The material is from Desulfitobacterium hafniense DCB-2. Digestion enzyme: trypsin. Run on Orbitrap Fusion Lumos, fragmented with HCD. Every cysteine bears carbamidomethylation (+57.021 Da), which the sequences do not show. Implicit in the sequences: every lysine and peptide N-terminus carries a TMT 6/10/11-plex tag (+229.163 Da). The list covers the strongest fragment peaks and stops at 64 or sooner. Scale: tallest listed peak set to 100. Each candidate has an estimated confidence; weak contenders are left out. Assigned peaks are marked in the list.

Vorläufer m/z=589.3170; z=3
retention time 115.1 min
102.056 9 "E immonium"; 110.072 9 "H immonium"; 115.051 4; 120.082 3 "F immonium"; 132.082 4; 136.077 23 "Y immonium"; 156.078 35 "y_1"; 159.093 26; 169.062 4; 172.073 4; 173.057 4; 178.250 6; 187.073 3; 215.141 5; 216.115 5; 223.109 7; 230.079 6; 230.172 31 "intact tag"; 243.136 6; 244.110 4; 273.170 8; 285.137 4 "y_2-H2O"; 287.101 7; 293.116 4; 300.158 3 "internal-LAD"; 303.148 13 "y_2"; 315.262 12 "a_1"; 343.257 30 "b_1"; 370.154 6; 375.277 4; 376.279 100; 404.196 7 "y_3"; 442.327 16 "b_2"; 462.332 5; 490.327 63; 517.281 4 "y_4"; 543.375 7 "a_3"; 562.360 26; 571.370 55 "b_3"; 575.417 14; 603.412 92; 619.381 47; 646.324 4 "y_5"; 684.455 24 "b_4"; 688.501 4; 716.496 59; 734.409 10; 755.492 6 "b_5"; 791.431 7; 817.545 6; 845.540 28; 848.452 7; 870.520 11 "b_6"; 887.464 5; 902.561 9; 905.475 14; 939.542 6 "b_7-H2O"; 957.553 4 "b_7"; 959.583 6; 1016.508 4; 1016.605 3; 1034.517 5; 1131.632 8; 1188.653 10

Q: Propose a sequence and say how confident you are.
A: LVELADSYELTFH, confident

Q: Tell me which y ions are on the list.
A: y1, y2, y3, y4 and y5.

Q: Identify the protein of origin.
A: Oligopeptide/dipeptide ABC transporter, ATPase subunit (Dhaf_3017, B8FZX9), residues 233 to 245.